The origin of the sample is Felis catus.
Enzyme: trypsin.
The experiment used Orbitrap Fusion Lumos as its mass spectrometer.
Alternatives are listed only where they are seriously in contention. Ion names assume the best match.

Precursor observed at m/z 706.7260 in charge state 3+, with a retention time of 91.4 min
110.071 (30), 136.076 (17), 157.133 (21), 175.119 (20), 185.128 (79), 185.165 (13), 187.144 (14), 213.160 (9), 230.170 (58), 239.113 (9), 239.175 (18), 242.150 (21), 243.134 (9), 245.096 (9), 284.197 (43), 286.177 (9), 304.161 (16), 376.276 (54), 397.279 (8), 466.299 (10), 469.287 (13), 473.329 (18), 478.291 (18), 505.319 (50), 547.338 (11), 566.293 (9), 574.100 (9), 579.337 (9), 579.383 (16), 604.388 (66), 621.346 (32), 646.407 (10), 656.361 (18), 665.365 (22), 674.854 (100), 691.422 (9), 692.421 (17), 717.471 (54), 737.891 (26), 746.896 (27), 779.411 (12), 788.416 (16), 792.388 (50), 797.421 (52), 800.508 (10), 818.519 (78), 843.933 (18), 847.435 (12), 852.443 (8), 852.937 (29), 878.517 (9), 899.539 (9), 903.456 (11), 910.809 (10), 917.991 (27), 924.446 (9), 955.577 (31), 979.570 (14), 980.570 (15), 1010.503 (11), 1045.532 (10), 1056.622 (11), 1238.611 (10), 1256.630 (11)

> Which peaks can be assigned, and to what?
376.276  y1 +K[TMT6plex]
505.319  y2 +E
604.388  y3 +V
717.471  y4 +L
818.519  y5 +T
955.577  y6 +H
478.291  y6^2
1056.622  y7 +T
579.337  y8^2 +T
665.365  y10^2 +GD
746.896  y11^2 +Y
797.421  y12^2 +T
917.991  y14^2 +LQ
185.128  b2 +LA
284.197  b3 +V
397.279  b4 +L
800.508  y5-18
469.287  y6-18^2
656.361  y10-18^2
737.891  y11-18^2
788.416  y12-18^2
852.443  y13-18^2
852.937  y13-17^2
157.133  a2
185.165  internal-VL-28
213.160  internal-VL
239.113  internal-TH
242.150  internal-LQ
110.071  immonium H
136.076  immonium Y
230.170  whole tag

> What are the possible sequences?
{"LAVLQTYGDTTHTLVEK[TMT6plex]": "confident, 99%"}